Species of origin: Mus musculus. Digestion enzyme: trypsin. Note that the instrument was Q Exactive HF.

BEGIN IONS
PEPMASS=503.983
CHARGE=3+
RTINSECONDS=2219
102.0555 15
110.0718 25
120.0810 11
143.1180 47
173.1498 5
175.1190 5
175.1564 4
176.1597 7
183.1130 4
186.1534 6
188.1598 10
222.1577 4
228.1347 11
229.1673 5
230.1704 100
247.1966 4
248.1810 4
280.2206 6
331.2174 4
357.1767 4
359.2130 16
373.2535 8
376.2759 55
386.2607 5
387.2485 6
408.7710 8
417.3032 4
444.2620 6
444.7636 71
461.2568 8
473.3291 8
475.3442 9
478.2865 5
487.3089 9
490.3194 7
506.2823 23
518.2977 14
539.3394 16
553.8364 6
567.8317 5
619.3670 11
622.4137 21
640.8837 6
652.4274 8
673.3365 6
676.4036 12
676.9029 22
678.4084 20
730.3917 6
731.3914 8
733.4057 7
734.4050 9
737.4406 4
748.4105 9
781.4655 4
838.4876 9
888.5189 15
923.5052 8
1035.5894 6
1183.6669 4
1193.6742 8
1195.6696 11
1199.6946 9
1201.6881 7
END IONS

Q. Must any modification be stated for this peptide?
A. Yes, it carries a TMT 6/10/11-plex tag on the N-terminus, a TMT 6/10/11-plex tag on K1 and a TMT 6/10/11-plex tag on K7.

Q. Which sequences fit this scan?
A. [+229.1629]-K[+229.1629]GEDFVK[+229.1629] - 99%

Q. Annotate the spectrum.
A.
m/z 102.0555: immonium E
m/z 120.0810: immonium F
m/z 230.1704: tag ion
m/z 376.2759: y1+
m/z 387.2485: b3++
m/z 444.7636: b4++
m/z 475.3442: y2+
m/z 518.2977: b5++
m/z 567.8317: b6++
m/z 622.4137: y3+
m/z 737.4406: y4+
m/z 888.5189: b4+
m/z 923.5052: y6+
m/z 1035.5894: b5+

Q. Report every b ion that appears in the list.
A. b3, b4, b5 and b6.